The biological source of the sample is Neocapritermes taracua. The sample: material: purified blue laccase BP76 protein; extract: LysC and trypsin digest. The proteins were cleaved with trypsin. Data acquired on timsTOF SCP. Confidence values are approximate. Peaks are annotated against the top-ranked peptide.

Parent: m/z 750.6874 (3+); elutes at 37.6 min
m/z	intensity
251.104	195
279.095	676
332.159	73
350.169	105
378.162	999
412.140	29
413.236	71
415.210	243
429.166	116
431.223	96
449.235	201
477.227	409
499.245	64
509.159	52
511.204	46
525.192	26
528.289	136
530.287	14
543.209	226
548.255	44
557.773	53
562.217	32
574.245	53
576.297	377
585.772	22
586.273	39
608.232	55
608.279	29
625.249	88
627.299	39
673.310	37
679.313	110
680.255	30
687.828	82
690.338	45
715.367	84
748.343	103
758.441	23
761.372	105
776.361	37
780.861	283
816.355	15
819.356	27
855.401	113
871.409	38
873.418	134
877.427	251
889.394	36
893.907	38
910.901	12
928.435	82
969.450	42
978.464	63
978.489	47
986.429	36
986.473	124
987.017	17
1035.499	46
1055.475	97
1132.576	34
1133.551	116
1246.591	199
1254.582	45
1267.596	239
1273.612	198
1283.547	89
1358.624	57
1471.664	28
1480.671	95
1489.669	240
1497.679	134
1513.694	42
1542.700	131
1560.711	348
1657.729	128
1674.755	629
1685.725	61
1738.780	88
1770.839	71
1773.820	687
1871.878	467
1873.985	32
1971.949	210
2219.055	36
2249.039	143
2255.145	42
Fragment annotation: 415.210 y3 +HMK, 528.289 y4 +I, 877.427 y6 +YW, 978.489 y7 +T, 1035.499 y8 +G, 1246.591 y10 +NP, 687.828 y11(2+) +Q, 1489.669 y12 +N(+0.98), 1560.711 y13 +A, 780.861 y13(2+), 1674.755 y14 +N, 1773.820 y15 +V, 1971.949 y17 +VV, 986.473 y17(2+), 279.095 b2 +YD, 378.162 b3 +V, 477.227 b4 +V, 576.297 b5 +V, 690.338 b6 +N, 761.372 b7 +A, 557.773 y9-H2O(2+), 679.313 y11-NH3(2+), 1471.664 y12-H2O, 1542.700 y13-H2O, 1657.729 y14-NH3, 928.435 y16-NH3(2+), 673.310 b6-NH3, 251.104 a2, 350.169 a3, 449.235 a4, 413.236 int DVVV, 429.166 int NAN(+0.98)Q
Rank 1: YDVVVNAN(+0.98)QNPGTYWIHMK (95%) / YDVVVNANQ(+0.98)NPGTYWIHMK (5%)
Localization is not certain.
Error: -7.6 ppm | Bonds covered: 13 of 18 | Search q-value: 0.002 | Protein match: Laccase BP76 (A0A0S3AND7) | Observed mass: 2249.040 Da | Residues the ladder does not order: Y1-D2, N10-P11, Y14-W15, H17-K19